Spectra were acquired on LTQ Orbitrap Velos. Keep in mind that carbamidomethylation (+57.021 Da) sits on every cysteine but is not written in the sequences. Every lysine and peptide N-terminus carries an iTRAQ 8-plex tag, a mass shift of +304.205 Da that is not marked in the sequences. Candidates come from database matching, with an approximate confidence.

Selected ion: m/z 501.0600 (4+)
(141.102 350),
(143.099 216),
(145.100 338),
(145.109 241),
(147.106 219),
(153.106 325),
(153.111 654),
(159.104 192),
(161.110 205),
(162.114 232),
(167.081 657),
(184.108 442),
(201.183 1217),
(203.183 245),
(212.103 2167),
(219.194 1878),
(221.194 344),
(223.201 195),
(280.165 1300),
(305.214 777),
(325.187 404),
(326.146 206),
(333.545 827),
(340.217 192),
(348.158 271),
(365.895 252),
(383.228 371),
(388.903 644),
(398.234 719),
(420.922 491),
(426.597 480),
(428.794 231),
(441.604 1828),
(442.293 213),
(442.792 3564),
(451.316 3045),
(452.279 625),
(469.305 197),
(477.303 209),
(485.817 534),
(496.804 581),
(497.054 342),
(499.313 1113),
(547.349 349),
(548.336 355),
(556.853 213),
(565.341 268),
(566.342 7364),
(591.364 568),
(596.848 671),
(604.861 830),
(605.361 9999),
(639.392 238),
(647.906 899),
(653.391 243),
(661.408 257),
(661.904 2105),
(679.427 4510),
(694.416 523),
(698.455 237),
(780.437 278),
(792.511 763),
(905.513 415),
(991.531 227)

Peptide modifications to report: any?
No, there is none to report.

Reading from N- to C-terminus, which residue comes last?
K, that is, lysine.

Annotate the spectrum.
b5++ = 605.361; y2+ = 566.342; y3+ = 679.427; b2++ = 442.792; y1+ = 451.316; internal-NP = 212.103; b6++ = 661.904; y7++++ = 280.165; cleaved tag = 305.214; y4+ = 792.511; b5-NH3++ = 596.848; b1+ = 452.279; parent-NH3++++ = 496.804; internal-NP-CO = 184.108; internal-PNI = 325.187; b4++ = 548.336; internal-KN = 547.349; parent-NH3++++ isotope = 497.054; y3-H2O+ = 661.408; b6-NH3++ = 653.391; internal-NPN = 326.146; y3++ = 340.217

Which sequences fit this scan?
* FKNPNILDK | high